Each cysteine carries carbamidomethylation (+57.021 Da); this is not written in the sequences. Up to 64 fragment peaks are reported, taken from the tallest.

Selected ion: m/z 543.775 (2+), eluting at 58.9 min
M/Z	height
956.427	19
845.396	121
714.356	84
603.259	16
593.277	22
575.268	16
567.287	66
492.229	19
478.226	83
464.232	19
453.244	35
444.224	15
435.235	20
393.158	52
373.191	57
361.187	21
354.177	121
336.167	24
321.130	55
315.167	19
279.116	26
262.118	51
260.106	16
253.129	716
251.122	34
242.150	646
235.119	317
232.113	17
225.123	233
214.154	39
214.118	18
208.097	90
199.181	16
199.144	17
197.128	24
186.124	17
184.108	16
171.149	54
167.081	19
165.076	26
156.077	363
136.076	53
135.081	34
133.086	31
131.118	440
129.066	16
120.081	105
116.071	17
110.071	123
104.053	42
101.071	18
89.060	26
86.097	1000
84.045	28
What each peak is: 156.077 y1; 253.129 y2; 354.177 y3; 453.244 y4; 567.287 y5; 714.356 y6; 845.396 y7; 242.150 b2; 373.191 b3; 235.119 y2-H2O; 336.167 y3-H2O; 435.235 y4-H2O; 956.427 y8-NH3; 478.226 y8-H2O++; 225.123 b2-NH3; 214.154 a2; 186.124 int. NV-CO; 214.118 int. NV; 232.113 int. QM-CO; 251.122 int. MF-CO; 260.106 int. QM; 262.118 int. FN; 279.116 int. MF; 315.167 int. NVT; 361.187 int. FNV; 393.158 int. MFN; 492.229 int. MFNV; 84.045 immonium Q-NH3; 86.097 immonium L/I; 101.071 immonium Q; 104.053 immonium M; 110.071 immonium H; 120.081 immonium F
Putative peptide: LQMFNVTPH
Confidence: 99%
Molecular formula: C49H75N13O13S | Calculated mass: 1085.5328 Da | Intensity explained: 82% | Bond coverage: 7 of 8 | Species: Homo sapiens | Measured neutral mass: 1085.535 Da

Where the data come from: Sample from Homo sapiens. Fragmentation mode: HCD.